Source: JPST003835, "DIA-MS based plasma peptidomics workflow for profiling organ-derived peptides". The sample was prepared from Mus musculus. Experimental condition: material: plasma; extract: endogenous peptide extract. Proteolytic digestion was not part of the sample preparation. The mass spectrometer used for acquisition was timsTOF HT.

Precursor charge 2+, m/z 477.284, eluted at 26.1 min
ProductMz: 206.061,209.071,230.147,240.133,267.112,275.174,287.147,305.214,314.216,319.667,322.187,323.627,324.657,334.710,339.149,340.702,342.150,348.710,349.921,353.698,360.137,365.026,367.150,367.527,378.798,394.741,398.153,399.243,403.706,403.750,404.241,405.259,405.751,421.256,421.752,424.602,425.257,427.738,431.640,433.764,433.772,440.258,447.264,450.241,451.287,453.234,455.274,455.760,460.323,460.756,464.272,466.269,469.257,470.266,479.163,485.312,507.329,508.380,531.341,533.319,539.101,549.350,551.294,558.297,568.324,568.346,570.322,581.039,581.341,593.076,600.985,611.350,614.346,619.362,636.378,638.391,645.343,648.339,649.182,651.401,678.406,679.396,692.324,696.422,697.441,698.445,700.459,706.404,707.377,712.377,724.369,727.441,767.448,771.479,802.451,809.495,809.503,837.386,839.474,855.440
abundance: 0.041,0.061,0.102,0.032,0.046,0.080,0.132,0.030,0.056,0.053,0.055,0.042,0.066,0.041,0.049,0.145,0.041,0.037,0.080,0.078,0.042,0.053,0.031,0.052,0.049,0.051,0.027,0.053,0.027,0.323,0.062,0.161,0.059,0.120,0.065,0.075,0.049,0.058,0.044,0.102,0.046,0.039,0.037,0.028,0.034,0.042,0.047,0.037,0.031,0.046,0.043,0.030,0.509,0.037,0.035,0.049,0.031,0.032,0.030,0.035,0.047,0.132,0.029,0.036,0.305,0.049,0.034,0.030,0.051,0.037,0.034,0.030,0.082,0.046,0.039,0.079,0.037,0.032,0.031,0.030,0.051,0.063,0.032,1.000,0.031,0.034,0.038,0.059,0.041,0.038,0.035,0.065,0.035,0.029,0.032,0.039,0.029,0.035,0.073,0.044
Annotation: y2 +RF = 322.187, y3 +F = 469.257, y4 +V = 568.324, y5 +K = 696.422, y5++ = 348.710, y6 +I = 809.503, y6++ = 405.259, y7++ +G = 433.764, b5 = 485.312, b7++ +FR = 394.741, y4-NH3 = 551.294, y5-NH3 = 679.396, y7-NH3++ = 425.257, b3-H2O = 240.133, a3 = 230.147, int. KVFR = 531.341
Matches: {"SGIKVFRF": "very strong, 99%"}
Chemical formula: C46H72N12O10 | Calculated mass: 952.5494 Da | Share of listed intensity explained: 37% | Bonds covered: 7 of 7 | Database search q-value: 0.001 | Source protein: Sulfate transporter (Slc26a2, Q62273) | Protein's organism: Mus musculus | Precursor neutral mass: 952.553 Da